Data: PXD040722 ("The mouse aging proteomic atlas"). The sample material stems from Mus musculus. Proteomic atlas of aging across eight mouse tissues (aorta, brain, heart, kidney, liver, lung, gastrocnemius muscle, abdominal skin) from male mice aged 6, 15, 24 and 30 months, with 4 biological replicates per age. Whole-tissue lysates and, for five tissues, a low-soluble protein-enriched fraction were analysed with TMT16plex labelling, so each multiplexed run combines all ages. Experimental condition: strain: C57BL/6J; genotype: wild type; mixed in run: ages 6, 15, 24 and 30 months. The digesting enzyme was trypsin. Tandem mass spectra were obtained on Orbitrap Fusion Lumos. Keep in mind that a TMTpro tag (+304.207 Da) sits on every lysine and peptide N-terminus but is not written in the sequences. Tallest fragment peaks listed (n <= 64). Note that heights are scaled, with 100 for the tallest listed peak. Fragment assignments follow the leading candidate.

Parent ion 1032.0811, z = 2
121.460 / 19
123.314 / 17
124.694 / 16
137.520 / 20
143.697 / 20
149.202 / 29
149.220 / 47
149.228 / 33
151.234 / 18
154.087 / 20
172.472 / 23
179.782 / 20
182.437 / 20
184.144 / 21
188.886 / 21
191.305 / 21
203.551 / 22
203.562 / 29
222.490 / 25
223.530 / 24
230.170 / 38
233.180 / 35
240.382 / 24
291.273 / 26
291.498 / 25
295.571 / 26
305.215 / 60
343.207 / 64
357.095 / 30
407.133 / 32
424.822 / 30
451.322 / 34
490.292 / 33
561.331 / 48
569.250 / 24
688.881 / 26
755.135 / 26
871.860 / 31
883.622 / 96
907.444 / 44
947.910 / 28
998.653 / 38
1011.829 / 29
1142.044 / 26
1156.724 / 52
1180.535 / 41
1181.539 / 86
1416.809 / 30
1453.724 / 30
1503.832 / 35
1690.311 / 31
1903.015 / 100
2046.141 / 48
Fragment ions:
m/z 305.215: tag ion
m/z 451.322: y1
m/z 490.292: b3
m/z 561.331: b4
m/z 883.622: y2
m/z 907.444: b8
m/z 998.653: y3
m/z 1156.724: y5
m/z 1180.535: b11
Putative peptide: GGAASGSDSADKK - firm
PTMs: only the fixed ones | Formula: C68[13C]21H150N18[15N]6O30 | Theoretical neutral mass: 2062.1476 Da | Error: +0.0 ppm | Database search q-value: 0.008 | From protein: Peptidyl-prolyl cis-trans isomerase NIMA-interacting 4 (Pin4, Q9CWW6) | Organism: Mus musculus | Order not fixed by the main ion series: G1-A3, S5-D8, S9-A10